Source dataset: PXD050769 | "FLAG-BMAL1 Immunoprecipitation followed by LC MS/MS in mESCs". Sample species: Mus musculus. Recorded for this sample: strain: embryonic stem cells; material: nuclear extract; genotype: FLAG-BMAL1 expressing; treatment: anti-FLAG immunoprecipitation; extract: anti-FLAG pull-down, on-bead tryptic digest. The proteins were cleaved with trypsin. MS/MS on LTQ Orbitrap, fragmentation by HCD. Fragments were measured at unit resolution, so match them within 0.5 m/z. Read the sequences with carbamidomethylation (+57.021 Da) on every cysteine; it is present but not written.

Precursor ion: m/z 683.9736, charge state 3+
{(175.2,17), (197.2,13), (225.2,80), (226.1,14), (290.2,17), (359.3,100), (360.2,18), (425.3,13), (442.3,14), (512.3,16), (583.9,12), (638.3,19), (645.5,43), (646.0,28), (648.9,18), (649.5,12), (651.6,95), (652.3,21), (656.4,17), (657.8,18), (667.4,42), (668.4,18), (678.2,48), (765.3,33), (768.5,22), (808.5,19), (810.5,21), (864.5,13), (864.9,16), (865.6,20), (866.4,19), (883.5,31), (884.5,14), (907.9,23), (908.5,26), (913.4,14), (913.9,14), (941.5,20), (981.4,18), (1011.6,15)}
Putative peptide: HSLSGSSPGMKDTPQT(+79.97)PSR
Confidence: probable
Chemical formula: C80H133N26O33PS
Theoretical neutral mass: 2048.8987 Da
Error: +0.1 ppm
Explained intensity: 74%
Cleavages seen: 11 of 18
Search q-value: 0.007
Source protein: Serine/arginine repetitive matrix protein 2 (Srrm2, Q8BTI8)
Protein positions: 1413-1431
Precursor neutral mass: 2048.899 Da
Order not fixed by the main ion series: H1-S2, L3-S4, G5-S7, P14-T16, P17-S18
Peak labels: 175.2 (y1); 197.2 (a2); 225.2 (b2); 359.3 (y3); 360.2 (y3 iso1); 425.3 (b4); 442.3 (y4-H3PO4); 583.9 (b12-H2O^2); 638.3 (b7-H2O or y18^3); 648.9 (y12-H3PO4^2); 649.5 (y11^2); 651.6 (prec-H3PO4^3); 656.4 (b7); 667.4 (y6-H3PO4); 678.2 (prec-H2O^3); 765.3 (y6); 768.5 (y7-H3PO4); 810.5 (b9); 864.5 (y17-H3PO4^2); 866.4 (y7); 883.5 (y8-H3PO4); 884.5 (y8-H3PO4 iso1); 907.9 (y18-H3PO4^2); 913.4 (y17^2); 941.5 (b10); 981.4 (y8); 1011.6 (y9-H3PO4)